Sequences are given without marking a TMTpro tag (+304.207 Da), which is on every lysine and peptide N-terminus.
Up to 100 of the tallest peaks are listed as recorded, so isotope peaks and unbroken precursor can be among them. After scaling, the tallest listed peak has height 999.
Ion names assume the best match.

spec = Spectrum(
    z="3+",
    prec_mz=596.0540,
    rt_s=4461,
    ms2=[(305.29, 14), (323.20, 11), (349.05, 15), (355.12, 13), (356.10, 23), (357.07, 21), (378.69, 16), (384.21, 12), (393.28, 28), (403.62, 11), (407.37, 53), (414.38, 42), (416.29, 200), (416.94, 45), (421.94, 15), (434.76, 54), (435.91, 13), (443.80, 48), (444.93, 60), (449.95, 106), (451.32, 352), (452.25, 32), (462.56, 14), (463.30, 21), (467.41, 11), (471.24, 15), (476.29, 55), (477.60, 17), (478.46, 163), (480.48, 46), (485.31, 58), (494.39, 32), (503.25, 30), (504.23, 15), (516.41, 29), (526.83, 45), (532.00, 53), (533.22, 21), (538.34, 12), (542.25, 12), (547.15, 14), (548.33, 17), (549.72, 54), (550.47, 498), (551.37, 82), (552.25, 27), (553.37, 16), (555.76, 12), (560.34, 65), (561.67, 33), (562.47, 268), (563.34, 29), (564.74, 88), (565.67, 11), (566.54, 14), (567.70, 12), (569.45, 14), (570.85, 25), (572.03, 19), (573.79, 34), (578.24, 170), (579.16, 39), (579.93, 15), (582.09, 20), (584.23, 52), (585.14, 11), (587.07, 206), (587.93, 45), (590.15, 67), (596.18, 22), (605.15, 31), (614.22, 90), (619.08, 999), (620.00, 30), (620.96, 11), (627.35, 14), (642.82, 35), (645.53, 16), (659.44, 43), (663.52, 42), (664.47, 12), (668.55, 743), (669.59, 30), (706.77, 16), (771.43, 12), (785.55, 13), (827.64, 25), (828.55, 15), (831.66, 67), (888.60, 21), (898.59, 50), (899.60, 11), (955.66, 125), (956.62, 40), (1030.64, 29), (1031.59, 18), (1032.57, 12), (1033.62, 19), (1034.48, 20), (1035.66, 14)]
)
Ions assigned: 451.32 y1, 550.47 y2, 663.52 y3, 831.66 y5, 416.29 y5(2+), 888.60 y6, 444.93 y6(2+), 480.48 y7(2+), 1030.64 y8, 827.64 b6, 898.59 b7, 449.95 b7(2+), 955.66 b8, 478.46 b8(2+), 562.47 b10(2+), 619.08 b11(2+), 668.55 b12(2+), 452.25 y1 iso1, 551.37 y2 iso1, 664.47 y3 iso1, 828.55 b6 iso1, 899.60 b7 iso1, 956.62 b8 iso1, 1031.59 y8 iso1
Potential peptides: {"AAPLVAAGPAIVK": "confident, 98%"}
Mods: only the fixed ones
Elemental formula: C71[13C]14H146N16[15N]4O20
Monoisotopic mass: 1785.1373 Da
Precursor mass error: +1.6 ppm
Intensity explained: 62%
Backbone bonds with an ion: 7 of 12
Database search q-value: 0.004
Protein: RE04513p (Ccp84Ag, Q8MRD2)
Taxon: Drosophila melanogaster
Precursor neutral mass: 1785.140 Da
Residues the ladder does not order: A1-V5, P9-A10

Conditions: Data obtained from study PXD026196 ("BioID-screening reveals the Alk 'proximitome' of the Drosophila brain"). The sample was obtained from Drosophila melanogaster. Conditions of this sample: material: larval brain; extract: streptavidin pull-down of biotinylated proteins. Cleaved with trypsin. Recorded with CID fragmentation (instrument: Orbitrap Fusion Lumos). Expect fragment mass errors of up to 0.5 m/z.